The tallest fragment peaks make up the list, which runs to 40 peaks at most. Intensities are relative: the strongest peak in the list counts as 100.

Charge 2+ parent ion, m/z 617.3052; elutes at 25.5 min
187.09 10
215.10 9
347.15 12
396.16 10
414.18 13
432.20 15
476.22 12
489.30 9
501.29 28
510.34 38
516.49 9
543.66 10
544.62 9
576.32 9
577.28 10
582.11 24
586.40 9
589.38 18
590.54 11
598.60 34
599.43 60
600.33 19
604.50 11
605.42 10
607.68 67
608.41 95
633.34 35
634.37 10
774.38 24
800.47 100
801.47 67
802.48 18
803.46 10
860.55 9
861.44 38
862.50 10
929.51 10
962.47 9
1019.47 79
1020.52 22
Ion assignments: 347.15 [y3], 476.22 [y4], 589.38 [y5], 774.38 [y7], 861.44 [y8], 962.47 [y9], 1019.47 [y10], 510.34 [y10^2], 215.10 [b2], 501.29 [y10-H2O^2], 187.09 [a2], 432.20 [a5], 489.30 [a6], 608.41 [p-H2O^2], 862.50 [y8 iso1], 1020.52 [y10 iso1]
Peptide call: TLGTSGQLEGDR
Estimated confidence: 0.99
Alternatives: none close
Modified residues: none
Elemental formula: C49H84N16O21
Matched intensity: 43%
Bond coverage: 7 of 11
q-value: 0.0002
Neutral mass: 1232.596 Da
Residues the ladder does not order: T1-L2, G6-Q7, G10-R12

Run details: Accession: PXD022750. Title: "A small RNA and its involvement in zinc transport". The analysed material came from Haloferax volcanii. Sample details: strain: H66; genotype: wild type; material: cells; extract: cytosolic fraction; medium: Hv-Ca medium with uracil; time: exponential phase (OD650 0.6-0.74). Cleaved with trypsin. Instrument: LTQ Orbitrap Velos; fragmentation: CID. Fragment tolerance: 0.5 m/z.